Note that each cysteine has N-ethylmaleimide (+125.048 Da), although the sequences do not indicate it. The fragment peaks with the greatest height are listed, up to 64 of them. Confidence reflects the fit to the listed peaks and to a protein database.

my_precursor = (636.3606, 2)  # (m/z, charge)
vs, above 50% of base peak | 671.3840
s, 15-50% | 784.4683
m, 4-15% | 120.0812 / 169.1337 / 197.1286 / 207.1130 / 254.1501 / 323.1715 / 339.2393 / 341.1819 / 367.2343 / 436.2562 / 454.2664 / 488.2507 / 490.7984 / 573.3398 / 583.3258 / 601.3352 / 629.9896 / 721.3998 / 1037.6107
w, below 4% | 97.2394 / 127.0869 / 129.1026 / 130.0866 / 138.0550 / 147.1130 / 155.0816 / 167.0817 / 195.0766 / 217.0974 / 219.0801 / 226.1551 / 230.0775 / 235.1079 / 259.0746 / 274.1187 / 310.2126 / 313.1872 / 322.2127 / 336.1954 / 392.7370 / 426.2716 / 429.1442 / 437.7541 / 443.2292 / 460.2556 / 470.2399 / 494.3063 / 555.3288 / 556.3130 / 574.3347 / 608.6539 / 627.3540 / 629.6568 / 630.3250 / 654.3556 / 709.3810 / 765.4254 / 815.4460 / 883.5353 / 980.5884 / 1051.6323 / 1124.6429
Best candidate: FSGPVIPGQTLR
Posterior probability: 99%
Not ruled out: n/a
Modifications: none | Precursor mass error: +2.6 ppm | Share of listed intensity explained: 73% | Cleavages seen: 7 of 11 | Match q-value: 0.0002 | Source protein: Peroxisomal multifunctional enzyme type 2 (Mfe2, Q9VXJ0) | Location: 549-560 | Taxon: Drosophila melanogaster | Stretches of unproven order: G8-R12
Fragment assignments: 120.0812 [imm F], 127.0869 [int GP-CO], 155.0816 [int GP], 169.1337 [int PV-CO], 197.1286 [int PV], 207.1130 [a2], 217.0974 [b2-H2O], 235.1079 [b2], 254.1501 [int GPV], 274.1187 [b3-H2O], 310.2126 [int PVI], 336.1954 [y6++], 341.1819 [int SGPV], 367.2343 [int GPVI], 392.7370 [y7++], 460.2556 [a5], 470.2399 [b5-H2O], 488.2507 [b5], 490.7984 [y9++], 573.3398 [a6], 574.3347 [y5], 583.3258 [b6-H2O], 601.3352 [b6], 627.3540 [precursor-H2O++], 654.3556 [y6-NH3], 671.3840 [y6], 784.4683 [y7], 883.5353 [y8], 980.5884 [y9], 1037.6107 [y10], 1124.6429 [y11]

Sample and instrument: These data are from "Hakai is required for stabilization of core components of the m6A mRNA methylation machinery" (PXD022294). This one is from Drosophila melanogaster. Recorded for this sample: strain: S2R+; material: cells; silac mix: Hakai knockdown (heavy) vs lacZ control knockdown (light), forward. Digestion protease: trypsin. For these measurements the instrument was Q Exactive Plus and fragmentation was done by HCD.